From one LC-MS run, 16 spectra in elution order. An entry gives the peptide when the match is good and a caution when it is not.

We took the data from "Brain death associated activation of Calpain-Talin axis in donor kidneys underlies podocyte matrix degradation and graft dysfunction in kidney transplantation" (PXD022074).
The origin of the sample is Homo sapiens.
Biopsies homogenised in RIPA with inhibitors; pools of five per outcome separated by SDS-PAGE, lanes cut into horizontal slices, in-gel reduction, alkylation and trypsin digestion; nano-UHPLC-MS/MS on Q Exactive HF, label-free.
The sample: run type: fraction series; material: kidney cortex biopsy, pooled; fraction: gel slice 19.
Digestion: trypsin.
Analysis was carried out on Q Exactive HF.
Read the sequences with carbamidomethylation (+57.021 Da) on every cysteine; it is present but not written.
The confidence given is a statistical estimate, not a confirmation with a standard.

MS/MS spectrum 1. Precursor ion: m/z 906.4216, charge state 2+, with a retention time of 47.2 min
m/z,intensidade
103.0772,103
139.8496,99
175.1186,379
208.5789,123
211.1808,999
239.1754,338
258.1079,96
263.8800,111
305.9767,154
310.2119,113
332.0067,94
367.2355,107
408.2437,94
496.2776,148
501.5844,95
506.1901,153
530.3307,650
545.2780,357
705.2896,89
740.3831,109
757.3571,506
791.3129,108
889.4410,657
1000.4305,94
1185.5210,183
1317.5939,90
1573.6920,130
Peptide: [+26.0157]-LVAGEMGQNEPDQGGQR (probable)
Theoretical neutral mass: 1810.8268 Da; Backbone bonds with an ion: 8 of 16
Peak identities: a2 = 211.18, y7 = 757.36, y1 = 175.12, y5 = 545.28, b2 = 239.18, y11 = 1185.52, b5 = 496.28, b3 = 310.21, b4 = 367.24, int(AGE) = 258.11

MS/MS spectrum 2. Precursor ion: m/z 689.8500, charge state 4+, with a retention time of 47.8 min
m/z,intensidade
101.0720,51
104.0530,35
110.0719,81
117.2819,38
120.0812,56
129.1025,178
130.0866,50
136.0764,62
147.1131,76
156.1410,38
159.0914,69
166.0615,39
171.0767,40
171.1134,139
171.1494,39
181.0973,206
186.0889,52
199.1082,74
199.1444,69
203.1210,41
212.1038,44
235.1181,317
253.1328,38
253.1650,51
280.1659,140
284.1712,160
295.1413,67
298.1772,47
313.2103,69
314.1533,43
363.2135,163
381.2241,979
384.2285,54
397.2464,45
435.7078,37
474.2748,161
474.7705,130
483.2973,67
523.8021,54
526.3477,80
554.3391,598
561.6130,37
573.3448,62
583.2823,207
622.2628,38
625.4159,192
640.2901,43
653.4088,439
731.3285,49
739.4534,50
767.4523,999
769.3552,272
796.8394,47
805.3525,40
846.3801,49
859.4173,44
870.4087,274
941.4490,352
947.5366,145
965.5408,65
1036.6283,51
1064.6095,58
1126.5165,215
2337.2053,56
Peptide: IRVNAVNPTVVMTSM[+15.9949]GQATWSDPHK picked at isotope +1 (probable); alternatively IRVNAVNPTVVM[+15.9949]TSMGQATWSDPHK picked at isotope +1 (unlikely)
Theoretical neutral mass: 2754.3582 Da; Backbone bonds with an ion: 16 of 24
Peak identities under the best match: b7 = 767.45, y3 = 381.22, b5 = 554.34, b6 = 653.41, y8 = 941.45, int(PH) = 235.12, y7 = 870.41, y6 = 769.36, y10 = 1126.52, y5 = 583.28, int(PT-H2O) = 181.10, a6 = 625.42, y1-H2O = 129.10, y3-H2O = 363.21, b9-H2O²⁺ = 474.27, y2 = 284.17, b9-H2O = 947.54, int(PTV-H2O) = 280.17, int(AV) = 171.11, b9-NH3²⁺ = 474.77, immonium H = 110.07, a5 = 526.35, y1 = 147.11, int(PT) = 199.11, immonium W = 159.09, int(VV) = 199.14, b4 = 483.30, b9 = 965.54, b11-H2O²⁺ = 573.34, b10 = 1064.61, b7²⁺ = 384.23, b10-H2O²⁺ = 523.80, int(NA) = 186.09, b2-NH3 = 253.17, a10 = 1036.63, immonium Q = 101.07, y1-NH3 = 130.09, a7 = 739.45, y13²⁺ = 731.33, y15²⁺ = 846.38, y14²⁺ = 796.84, int(PTV) = 298.18, int(PTVV) = 397.25, int(NP) = 212.10, int(VV-CO) = 171.15, y7²⁺ = 435.71, immonium M = 104.05

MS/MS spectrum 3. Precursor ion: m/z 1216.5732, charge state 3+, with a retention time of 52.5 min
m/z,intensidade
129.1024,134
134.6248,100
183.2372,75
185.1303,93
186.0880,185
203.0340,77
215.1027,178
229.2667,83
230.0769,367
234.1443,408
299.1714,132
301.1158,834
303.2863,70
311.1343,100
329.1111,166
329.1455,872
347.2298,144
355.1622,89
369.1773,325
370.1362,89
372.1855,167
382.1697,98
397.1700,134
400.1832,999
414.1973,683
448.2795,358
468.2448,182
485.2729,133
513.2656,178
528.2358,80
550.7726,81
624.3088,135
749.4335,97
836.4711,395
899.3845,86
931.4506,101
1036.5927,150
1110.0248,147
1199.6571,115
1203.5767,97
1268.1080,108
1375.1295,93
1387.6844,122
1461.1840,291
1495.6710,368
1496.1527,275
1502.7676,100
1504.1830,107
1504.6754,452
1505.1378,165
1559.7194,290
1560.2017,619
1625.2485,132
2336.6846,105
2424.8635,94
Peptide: VDNALQSGNSQESVTEQDS[+27.9949]KDSTYSLSSTLTLSK (unlikely); alternatively VDNALQSGNSQESVT[+27.9949]EQDSKDSTYSLSSTLTLSK (unlikely)
Peak identities under the best match: b4 = 400.18, b3 = 329.15, int(DNA) = 301.12, int(DNAL) = 414.20, y2 = 234.14, y8 = 836.47, y28-NH3²⁺ = 1495.67, int(DN) = 230.08, y4 = 448.28, y29-NH3²⁺ = 1559.72, int(NA) = 186.09, b5 = 513.27, b2 = 215.10, a4 = 372.19, y10 = 1036.59, y20²⁺ = 1110.02, y3 = 347.23, b6-NH3 = 624.31, y1-H2O = 129.10, a5 = 485.27, int(NAL) = 299.17, y11 = 1199.66, y28²⁺ = 1504.18, b3-H2O = 311.13, y14 = 1502.77, b4-H2O = 382.17, y7 = 749.43, y25²⁺ = 1375.13, int(AL) = 185.13

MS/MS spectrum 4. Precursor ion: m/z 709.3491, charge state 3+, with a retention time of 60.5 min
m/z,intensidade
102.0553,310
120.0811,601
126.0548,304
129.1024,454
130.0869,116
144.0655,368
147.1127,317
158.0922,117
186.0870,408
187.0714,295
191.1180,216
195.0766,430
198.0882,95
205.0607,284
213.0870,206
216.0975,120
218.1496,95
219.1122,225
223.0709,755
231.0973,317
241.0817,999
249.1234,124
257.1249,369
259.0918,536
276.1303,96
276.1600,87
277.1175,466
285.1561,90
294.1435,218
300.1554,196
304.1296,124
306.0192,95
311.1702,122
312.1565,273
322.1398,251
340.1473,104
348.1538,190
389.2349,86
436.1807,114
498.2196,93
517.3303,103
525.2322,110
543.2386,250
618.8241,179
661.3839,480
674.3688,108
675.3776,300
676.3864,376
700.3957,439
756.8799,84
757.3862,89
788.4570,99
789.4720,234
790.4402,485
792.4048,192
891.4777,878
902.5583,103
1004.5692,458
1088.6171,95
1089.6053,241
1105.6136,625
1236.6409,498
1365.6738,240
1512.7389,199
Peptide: [+42.0106]-ESVNAAFEMTLTEGSKLEK (probable)
Theoretical neutral mass: 2125.0249 Da; Backbone bonds with an ion: 14 of 18
Peak identities: b2-H2O = 241.08, y8 = 891.48, y10 = 1105.61, immonium F = 120.08, b2 = 259.09, y11 = 1236.64, y7 = 790.44, y6 = 661.38, int(FE) = 277.12, y9 = 1004.57, y1-H2O = 129.10, int(NA) = 186.09, int(NAA) = 257.12, a1 = 144.07, a2 = 231.10, y1 = 147.11, immonium E = 102.06, int(EG) = 187.07, b5 = 543.24, y12 = 1365.67, int(AF) = 219.11, int(AF-CO) = 191.12, y13 = 1512.74, y14²⁺ = 792.40, int(AFE) = 348.15, y11²⁺ = 618.82, int(FE-CO) = 249.12, int(NA-CO) = 158.09, y1-NH3 = 130.09, b5-H2O = 525.23, b3-H2O = 340.15, y4 = 517.33, int(VNA) = 285.16, y13²⁺ isotope = 757.39, y2 = 276.16, y3 = 389.23, y13²⁺ = 756.88

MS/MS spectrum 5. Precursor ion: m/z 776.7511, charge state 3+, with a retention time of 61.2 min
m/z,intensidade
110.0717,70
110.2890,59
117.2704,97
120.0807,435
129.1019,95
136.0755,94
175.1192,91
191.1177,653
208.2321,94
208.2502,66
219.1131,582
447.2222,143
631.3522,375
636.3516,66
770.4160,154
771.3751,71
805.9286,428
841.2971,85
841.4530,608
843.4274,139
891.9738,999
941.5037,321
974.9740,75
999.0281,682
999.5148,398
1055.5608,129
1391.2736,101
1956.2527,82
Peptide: AFIDVTAAAENIRLPN[+0.9840]AGTQVR (probable)
Theoretical neutral mass: 2327.2234 Da; Backbone bonds with an ion: 10 of 21
Peak identities: y17²⁺ = 891.97, y19²⁺ = 999.03, a2 = 191.12, y16²⁺ = 841.45, b2 = 219.11, immonium F = 120.08, y15²⁺ = 805.93, y6 = 631.35, y18²⁺ = 941.50, y14²⁺ = 770.42, b4 = 447.22, y8 = 843.43, y20²⁺ = 1055.56, y1 = 175.12

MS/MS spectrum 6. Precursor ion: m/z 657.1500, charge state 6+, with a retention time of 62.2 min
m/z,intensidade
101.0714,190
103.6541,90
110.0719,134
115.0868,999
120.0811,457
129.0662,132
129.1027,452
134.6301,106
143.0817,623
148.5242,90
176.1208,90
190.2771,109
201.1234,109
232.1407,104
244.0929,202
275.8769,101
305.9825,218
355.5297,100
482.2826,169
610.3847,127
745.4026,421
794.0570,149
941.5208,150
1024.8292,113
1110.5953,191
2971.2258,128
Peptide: AAAGDLGGDHLAFSCDVAKEHDVQNTFEELEKHLGR picked at isotope +1 (possible); alternatively AAAGDLGGDHLAFSCDVAKEHDVQN[+0.9840]TFEELEKHLGR (unlikely)
Peak identities under the best match: a2 = 115.09, b2 = 143.08, immonium F = 120.08, int(AGD) = 244.09, y9 = 1110.60, immonium Q = 101.07, y4 = 482.28, immonium H = 110.07, int(AG) = 129.07, y5 = 610.38, y26³⁺ = 1024.83, y2 = 232.14

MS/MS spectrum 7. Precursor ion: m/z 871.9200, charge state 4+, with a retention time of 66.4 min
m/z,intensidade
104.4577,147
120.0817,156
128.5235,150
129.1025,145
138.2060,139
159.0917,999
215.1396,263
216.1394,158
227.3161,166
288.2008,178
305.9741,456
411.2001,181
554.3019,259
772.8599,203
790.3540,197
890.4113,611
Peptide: ELWAALNAWKENFMTVDQDGSGTVEHHELR picked at isotope +1 (possible)
Peak identities: immonium W = 159.09, y16²⁺ = 890.41, a2 = 215.14, y4 = 554.30, y14²⁺ = 790.35, b3-H2O = 411.20, y2 = 288.20, immonium F = 120.08

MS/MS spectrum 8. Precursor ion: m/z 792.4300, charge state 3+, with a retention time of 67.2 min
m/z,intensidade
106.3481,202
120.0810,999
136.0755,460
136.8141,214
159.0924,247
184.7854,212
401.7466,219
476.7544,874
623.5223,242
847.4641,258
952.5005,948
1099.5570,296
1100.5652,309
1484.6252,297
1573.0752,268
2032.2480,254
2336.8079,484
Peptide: YSNKLQILNSIFPGIGCPVPR picked at isotope +2 (possible); alternatively YSNKLQILN[+0.9840]SIFPGIGCPVPR picked at isotope +1 (unlikely)
Peak identities under the best match: immonium F = 120.08, y9 = 952.50, y9²⁺ = 476.75, immonium Y = 136.08, y10 isotope = 1100.57, y10 = 1099.56, b7 = 847.46

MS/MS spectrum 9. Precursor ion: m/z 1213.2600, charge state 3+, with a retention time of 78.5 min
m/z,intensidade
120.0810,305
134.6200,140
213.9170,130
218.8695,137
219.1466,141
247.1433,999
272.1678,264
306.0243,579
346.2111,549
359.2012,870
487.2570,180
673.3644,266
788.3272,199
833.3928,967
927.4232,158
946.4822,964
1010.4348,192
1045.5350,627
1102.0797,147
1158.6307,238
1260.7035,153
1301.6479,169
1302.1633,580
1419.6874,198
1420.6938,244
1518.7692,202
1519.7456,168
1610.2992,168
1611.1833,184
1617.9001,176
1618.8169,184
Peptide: FVVAPGEDMRQLADGSMDVVVCTLVLCSVQSPR picked at isotope +2 (likely); alternatively FVVAPGEDMRQ[+0.9840]LADGSMDVVVCTLVLCSVQSPR picked at isotope +1 (unlikely)
Peak identities under the best match: b2 = 247.14, y7 = 833.39, y8 = 946.48, y3 = 359.20, y9 = 1045.54, b3 = 346.21, immonium F = 120.08, y6 = 673.36, y2 = 272.17, y12 isotope = 1420.69, y10 = 1158.63, y13 = 1518.77, y12 = 1419.69, y4 = 487.26, a2 = 219.15

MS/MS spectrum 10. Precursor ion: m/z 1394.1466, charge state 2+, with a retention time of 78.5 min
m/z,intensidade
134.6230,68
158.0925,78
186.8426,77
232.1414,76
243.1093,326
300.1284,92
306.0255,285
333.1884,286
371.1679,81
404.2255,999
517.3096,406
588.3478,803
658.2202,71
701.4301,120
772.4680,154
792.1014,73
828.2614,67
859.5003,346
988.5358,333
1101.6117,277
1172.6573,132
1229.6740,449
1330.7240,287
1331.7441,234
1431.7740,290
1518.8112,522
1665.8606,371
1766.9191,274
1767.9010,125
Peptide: NQGACGSCWTFSTTGALESAIAIAT[+27.9949]GK (likely)
Peak identities: y16 = 1518.81, y13 = 1229.67, y17 = 1665.86, y9 = 859.50, y10 = 988.54, b2 = 243.11, y15 = 1431.77, y14 = 1330.72, y11 = 1101.61, y18 = 1766.92, y8 = 772.47, y12 = 1172.66, y7 = 701.43, b3 = 300.13, b4 = 371.17, b7-NH3 = 658.22

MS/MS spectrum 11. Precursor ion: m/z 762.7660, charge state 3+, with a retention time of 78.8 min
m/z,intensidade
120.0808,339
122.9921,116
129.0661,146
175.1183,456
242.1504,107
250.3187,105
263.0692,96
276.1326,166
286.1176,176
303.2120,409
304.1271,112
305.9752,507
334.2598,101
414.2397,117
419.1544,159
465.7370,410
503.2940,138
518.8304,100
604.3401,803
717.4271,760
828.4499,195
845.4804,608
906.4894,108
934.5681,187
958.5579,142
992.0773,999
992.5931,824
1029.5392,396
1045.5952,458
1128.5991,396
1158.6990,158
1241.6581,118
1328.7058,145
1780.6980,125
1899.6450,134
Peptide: [+42.0106]-NFDEILRVVISLQLTAEKR (probable)
Theoretical neutral mass: 2285.2743 Da; Backbone bonds with an ion: 13 of 18
Peak identities: y17²⁺ = 992.08, y5 = 604.34, y6 = 717.43, y7 = 845.48, y9 = 1045.60, y1 = 175.12, b7²⁺ = 465.74, y2 = 303.21, b9 = 1128.60, b8 = 1029.54, immonium F = 120.08, y7-NH3 = 828.45, y16²⁺ = 934.57, b2-H2O = 286.12, a2 = 276.13, b3 = 419.15, a1 = 129.07, b11 = 1328.71, y8 = 958.56, y4 = 503.29, y3-H2O = 414.24, b2 = 304.13, int(LQ) = 242.15

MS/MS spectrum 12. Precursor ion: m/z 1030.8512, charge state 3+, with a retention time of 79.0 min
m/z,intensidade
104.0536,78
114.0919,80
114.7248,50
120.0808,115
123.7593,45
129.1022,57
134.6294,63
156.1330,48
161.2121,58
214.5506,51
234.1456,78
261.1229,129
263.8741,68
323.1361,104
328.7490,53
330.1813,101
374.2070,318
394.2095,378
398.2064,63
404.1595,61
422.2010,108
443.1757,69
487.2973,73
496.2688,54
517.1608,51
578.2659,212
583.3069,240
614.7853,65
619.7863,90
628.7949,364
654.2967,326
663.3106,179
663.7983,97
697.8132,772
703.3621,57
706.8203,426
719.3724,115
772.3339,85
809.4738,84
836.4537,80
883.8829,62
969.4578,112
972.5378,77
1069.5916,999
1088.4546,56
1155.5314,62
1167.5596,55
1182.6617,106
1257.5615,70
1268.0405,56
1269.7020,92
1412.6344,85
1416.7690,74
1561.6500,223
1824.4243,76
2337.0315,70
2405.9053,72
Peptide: [+43.0058]-VNGELRQEGETSSMIFSIPYIISYVSK (unlikely)
Peak identities: y9 = 1069.59, b13-H2O²⁺ = 706.82, b11²⁺ = 628.79, int(IPY) = 374.21, y5 = 583.31, b10²⁺ = 578.27, b12-H2O²⁺ = 663.31, int(PY) = 261.12, immonium F = 120.08, b8 = 969.46, y10 = 1182.66, b12-NH3²⁺ = 663.80, y11 = 1269.70, b11-H2O²⁺ = 619.79, b13-H2O = 1412.63, b14-H2O²⁺ = 772.33, y7 = 809.47, immonium M = 104.05, y2 = 234.15, y8 = 972.54, y12 = 1416.77, b10 = 1155.53, y1-H2O = 129.10, y4 = 496.27

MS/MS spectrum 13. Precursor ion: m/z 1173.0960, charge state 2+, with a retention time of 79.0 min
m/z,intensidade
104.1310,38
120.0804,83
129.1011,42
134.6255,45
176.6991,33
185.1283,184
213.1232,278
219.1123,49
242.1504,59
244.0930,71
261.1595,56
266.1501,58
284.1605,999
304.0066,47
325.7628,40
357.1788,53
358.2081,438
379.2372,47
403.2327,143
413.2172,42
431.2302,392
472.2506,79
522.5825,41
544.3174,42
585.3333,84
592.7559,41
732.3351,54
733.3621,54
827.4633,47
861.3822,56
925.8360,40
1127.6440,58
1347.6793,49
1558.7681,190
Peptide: [+42.0106]-GLAFIQDPDGYWIEILNPNK (probable)
Theoretical neutral mass: 2344.1739 Da; Backbone bonds with an ion: 10 of 19
Peak identities: b3 = 284.16, y3 = 358.21, b4 = 431.23, b2 = 213.12, y13 = 1558.77, a2 = 185.13, a4 = 403.23, y5 = 585.33, immonium F = 120.08, y4 = 472.25, int(QD) = 244.09, int(IQ) = 242.15, b3-H2O = 266.15, y2 = 261.16, int(PDGYWI) = 732.34, int(IQD) = 357.18, int(AF) = 219.11, y7 = 827.46, y1-H2O = 129.10, b5 = 544.32, b4-H2O = 413.22

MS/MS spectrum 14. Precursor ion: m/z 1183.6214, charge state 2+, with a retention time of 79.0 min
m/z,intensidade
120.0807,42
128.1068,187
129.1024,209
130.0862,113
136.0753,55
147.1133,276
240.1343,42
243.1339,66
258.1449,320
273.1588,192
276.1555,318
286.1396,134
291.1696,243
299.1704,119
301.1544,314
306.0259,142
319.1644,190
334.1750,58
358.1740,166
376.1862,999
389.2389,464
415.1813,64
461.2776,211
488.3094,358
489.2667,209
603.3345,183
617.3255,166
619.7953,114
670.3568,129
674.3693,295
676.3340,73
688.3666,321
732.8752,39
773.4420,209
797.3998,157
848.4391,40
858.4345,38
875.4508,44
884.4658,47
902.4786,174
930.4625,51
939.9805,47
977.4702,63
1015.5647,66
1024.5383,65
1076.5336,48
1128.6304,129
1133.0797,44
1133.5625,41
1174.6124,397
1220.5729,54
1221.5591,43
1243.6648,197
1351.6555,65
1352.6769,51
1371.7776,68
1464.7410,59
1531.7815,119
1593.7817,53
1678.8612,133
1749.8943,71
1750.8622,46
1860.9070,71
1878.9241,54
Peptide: [+42.0106]-LYGIQAFCKDLLEVADVLEK (likely)
Peak identities: b3 = 376.19, y3 = 389.24, prec-H2O²⁺ = 1174.61, y4 = 488.31, b6 = 688.37, y2-H2O = 258.14, y2 = 276.16, b2-H2O = 301.15, y6 = 674.37, y1 = 147.11, a2 = 291.17, a4 = 461.28, y1-H2O = 129.10, b4 = 489.27, y7 = 773.44, y11 = 1243.66, b2 = 319.16, a1 = 128.11, y5 = 603.33, y8 = 902.48, b3-H2O = 358.17, b5 = 617.33, b13²⁺ = 797.40, int(VAD) = 286.14, y14 = 1678.86, y10 = 1128.63, b6-H2O = 670.36, int(GIQ) = 299.17, y13 = 1531.78, b10²⁺ = 619.80, y1-NH3 = 130.09, b11²⁺ = 676.33, b16-H2O = 1860.91, y15 = 1749.89, y12 = 1371.78, int(LE) = 243.13, y9 = 1015.56, b11 = 1351.66, y18²⁺ = 1024.54, int(EVAD) = 415.18, b8-H2O = 977.47, b12 = 1464.74, int(YGI) = 334.18, immonium Y = 136.08, b16 = 1878.92, b10-H2O = 1220.57, b13 = 1593.78, b16²⁺ = 939.98, y8-H2O = 884.47, y15²⁺ = 875.45, b10-NH3 = 1221.56, immonium F = 120.08, b12²⁺ = 732.88

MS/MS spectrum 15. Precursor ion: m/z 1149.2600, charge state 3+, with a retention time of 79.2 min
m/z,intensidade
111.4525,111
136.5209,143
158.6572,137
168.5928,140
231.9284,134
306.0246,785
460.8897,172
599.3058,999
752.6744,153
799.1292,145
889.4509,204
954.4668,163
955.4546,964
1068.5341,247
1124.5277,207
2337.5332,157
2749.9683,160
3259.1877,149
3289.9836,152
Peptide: ERALIDM[+15.9949]YIEGIADLGEMILLLPVCPPEEK picked at isotope +2 (unlikely); alternatively ERALIDMYIEGIADLGEM[+15.9949]ILLLPVCPPEEK picked at isotope +2 (unlikely)
Peak identities under the best match: y5 = 599.31, y8 = 955.45, y9 = 1068.53

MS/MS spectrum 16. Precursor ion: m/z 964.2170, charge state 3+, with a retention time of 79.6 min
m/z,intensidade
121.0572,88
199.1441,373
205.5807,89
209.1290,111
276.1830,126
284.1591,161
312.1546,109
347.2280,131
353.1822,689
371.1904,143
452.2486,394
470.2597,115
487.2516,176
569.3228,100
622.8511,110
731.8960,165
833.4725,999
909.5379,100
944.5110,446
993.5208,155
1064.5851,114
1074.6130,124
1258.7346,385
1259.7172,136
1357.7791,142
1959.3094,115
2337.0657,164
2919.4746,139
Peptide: [+42.0106]-ALGSVGPVDLLVNNAAVALLQPFLEVTK (possible)
Peak identities: y7 = 833.47, b4-H2O = 353.18, y8-NH3 = 944.51, b5-H2O = 452.25, y11 = 1258.73, a2 = 199.14, int(PFLE) = 487.25, b3 = 284.16, b4 = 371.19, y3 = 347.23, y9 = 1074.61, b5 = 470.26, b11 = 1064.59, b2-H2O = 209.13, int(PVD) = 312.15